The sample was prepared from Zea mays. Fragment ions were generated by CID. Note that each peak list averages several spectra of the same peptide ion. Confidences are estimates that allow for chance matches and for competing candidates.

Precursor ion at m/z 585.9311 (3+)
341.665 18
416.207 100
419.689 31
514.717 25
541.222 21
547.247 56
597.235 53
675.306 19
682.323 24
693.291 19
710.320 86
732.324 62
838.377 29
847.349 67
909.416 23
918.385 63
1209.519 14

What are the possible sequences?
C[+57.0215]LEHGIQADGQMPGDK
Match confidence: 99%

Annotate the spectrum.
{"416.207": "y4", "419.689": "b7(2+)", "514.717": "y10-H2O(2+)", "547.247": "y5", "597.235": "b5", "675.306": "y6", "682.323": "a6", "710.320": "b6", "732.324": "y7", "838.377": "b7", "847.349": "y8", "909.416": "b8", "918.385": "y9", "1209.519": "b11"}

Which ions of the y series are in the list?
y4, y5, y6, y7, y8 and y9.

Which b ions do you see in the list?
b5, b6, b7, b8 and b11.

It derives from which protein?
Tubulin alpha-2 chain (TUBA2, P14641), residues 25 to 40 (not unique: other genes encoding it, 2).

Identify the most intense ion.
m/z 416.207 represents y4, namely the last 4 residues (PGDK), charge 1+.